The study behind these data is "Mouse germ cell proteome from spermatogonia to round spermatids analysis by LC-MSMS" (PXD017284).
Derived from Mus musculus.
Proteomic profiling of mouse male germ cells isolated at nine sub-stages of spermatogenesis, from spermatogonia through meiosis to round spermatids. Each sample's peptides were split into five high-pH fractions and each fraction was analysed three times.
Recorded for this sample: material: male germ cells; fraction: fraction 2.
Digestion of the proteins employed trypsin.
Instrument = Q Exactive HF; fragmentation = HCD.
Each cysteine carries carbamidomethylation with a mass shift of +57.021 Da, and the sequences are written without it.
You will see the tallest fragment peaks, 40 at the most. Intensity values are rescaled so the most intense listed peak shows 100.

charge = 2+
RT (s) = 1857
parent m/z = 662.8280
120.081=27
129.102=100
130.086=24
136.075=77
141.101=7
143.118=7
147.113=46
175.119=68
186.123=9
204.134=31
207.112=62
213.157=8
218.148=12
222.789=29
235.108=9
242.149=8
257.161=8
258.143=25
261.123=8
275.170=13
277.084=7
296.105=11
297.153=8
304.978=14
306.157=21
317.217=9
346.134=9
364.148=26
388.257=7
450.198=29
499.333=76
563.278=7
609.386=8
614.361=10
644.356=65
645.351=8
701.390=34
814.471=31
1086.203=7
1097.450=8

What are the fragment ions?
175.12 = y1+ +R; 499.33 = y4+ +PVK; 614.36 = y5+ +D; 701.39 = y6+ +S; 814.47 = y7+ +L; 235.11 = b2+ +AY; 364.15 = b3+ +E; 346.13 = b3-H2O+; 207.11 = a2+; 261.12 = internal M[Oxidation]L; 277.08 = internal EM[Oxidation]; 136.08 = immonium Y

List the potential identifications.
AYEM[Oxidation]LSDPVKR
Estimated confidence: very strong

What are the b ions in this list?
b2 and b3.

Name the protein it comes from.
DnaJ homolog subfamily C member 2 (Dnajc2, P54103), residues 144 to 154.

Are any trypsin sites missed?
1 altogether: after K10.

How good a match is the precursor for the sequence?
The error is -5.9 ppm relative to the theoretical m/z of 662.8319.